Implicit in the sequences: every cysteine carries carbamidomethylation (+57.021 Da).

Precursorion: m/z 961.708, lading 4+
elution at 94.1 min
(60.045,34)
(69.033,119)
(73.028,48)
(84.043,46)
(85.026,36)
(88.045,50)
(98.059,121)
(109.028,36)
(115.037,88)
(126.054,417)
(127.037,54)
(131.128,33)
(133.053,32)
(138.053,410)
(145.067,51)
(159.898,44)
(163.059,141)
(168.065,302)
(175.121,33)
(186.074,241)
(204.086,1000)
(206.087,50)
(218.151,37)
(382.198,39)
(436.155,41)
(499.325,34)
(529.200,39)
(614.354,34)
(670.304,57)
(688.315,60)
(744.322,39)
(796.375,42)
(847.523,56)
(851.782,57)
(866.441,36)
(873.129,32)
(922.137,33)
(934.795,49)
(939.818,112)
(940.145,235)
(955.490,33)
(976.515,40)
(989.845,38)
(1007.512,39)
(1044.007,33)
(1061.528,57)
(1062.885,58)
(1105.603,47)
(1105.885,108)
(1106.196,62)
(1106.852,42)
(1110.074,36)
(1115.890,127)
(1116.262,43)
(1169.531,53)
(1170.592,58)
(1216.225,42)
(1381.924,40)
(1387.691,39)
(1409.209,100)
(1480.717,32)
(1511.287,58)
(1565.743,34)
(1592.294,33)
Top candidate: no peptide assigned
Observed mass: 3842.803 Da

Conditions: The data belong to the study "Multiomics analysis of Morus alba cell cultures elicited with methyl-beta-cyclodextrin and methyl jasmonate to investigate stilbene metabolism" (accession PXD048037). The material is from Morus alba. Conditions of this sample: material: suspension culture cells; extract: total protein, phenol extraction, tryptic digest. The peptides result from digestion with trypsin. Spectra were recorded on 6550 iFunnel Q-TOF LC/MS using CID fragmentation.